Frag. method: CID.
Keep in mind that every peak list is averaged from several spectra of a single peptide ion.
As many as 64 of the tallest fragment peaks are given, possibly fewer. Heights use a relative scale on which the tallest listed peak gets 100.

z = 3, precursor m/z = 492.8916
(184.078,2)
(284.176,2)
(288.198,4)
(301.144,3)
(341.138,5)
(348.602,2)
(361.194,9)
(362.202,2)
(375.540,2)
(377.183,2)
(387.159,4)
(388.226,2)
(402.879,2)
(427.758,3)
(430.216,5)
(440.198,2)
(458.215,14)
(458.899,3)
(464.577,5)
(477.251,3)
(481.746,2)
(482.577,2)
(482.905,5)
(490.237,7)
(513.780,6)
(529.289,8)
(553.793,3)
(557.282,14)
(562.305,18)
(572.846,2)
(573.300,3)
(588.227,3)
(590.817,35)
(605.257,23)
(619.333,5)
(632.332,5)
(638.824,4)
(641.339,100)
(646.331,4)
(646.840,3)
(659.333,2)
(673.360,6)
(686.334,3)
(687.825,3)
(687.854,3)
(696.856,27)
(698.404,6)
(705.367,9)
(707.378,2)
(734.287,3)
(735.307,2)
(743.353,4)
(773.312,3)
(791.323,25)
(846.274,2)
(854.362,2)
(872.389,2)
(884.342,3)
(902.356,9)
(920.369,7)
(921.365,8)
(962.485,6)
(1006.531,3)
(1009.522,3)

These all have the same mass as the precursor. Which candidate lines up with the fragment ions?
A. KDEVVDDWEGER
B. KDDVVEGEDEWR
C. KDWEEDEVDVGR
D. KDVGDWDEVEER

Best fit: B

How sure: firm
Ions assigned:
- 361.194: y2
- 490.237: y3
- 605.257: y4
- 734.287: y5
- 791.323: y6
- 920.369: y7
- 458.215: b4
- 557.282: b5
- 686.334: b6
- 743.353: b7
- 872.389: b8
- 588.227: y4-NH3
- 773.312: y6-H2O
- 387.159: y6-H2O++
- 902.356: y7-H2O
- 341.138: b3-H2O
- 440.198: b4-H2O
- 854.362: b8-H2O
- 529.289: a5
- 362.202: y2 isotope